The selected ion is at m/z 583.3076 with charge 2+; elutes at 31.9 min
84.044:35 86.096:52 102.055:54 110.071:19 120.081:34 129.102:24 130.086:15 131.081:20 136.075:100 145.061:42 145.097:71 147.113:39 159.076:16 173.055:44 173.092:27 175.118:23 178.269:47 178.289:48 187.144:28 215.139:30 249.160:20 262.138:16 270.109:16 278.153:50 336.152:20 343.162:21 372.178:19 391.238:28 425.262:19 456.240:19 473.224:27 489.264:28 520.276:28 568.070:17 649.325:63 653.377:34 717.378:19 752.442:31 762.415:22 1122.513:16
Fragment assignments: {"immonium L/I": 86.096, "y1-H2O": 129.102, "y1-NH3": 130.086, "immonium Y": 136.075, "a2": 145.097, "y1": 147.113, "b2": 173.092, "y2": 262.138, "b3": 336.152, "DLN internal": 343.162, "y4": 489.264, "y6": 717.378}
Rank 1: TAYLDLNLDK, high
Mods: none | Molecular formula: C52H84N12O18 | Calculated monoisotopic mass: 1164.6027 Da | Mass error: -1.7 ppm | Matched intensity: 34% | Backbone bonds with an ion: 6 of 9 | Organism: Homo sapiens | Measured neutral mass: 1164.601 Da | Peptide ends: one end was not made by the enzyme | Order not fixed by the main ion series: T1-A2, D5-L6, N7-L8

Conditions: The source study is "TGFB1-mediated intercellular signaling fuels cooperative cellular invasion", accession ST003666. Species: Homo sapiens. Sample details: material: conditioned medium; strain: leader subpopulation. Protease for the digest: trypsin. The instrument was Thermo Orbitrap Fusion Lumos Tribrid, and the fragmentation method was HCD.